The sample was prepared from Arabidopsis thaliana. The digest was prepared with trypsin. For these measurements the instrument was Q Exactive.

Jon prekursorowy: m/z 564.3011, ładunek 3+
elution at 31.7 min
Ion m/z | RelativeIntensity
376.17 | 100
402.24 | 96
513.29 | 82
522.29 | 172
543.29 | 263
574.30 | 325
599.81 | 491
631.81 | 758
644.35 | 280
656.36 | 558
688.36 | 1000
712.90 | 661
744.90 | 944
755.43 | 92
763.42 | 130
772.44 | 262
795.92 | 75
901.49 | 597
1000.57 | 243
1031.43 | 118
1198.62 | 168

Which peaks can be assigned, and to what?
402.24 (y3) | 644.35 (y5) | 772.44 (y6) | 901.49 (y7) | 1000.57 (y8) | 574.30 (y9^2) | 631.81 (y10^2) | 688.36 (y11^2) | 744.90 (y12^2) | 513.29 (y4-17) | 755.43 (y6-17) | 1198.62 (y10-64) | 599.81 (y10-64^2) | 712.90 (y12-64^2)

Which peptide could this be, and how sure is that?
TTLLDM[+15.9949]VEKNQINR
Assignment confidence: confident

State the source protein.
Dimethylallyl, adenosine tRNA methylthiotransferase (At1g62780, Q8VY70), residues 186 to 199; number of other genes with the same peptide: 2.

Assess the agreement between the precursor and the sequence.
theoretical_mz=564.2979; error=+5.6 ppm.

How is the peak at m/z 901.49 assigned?
The peak at m/z 901.49 belongs to y7, i.e. the last 7 residues (EKNQINR), charge 1+.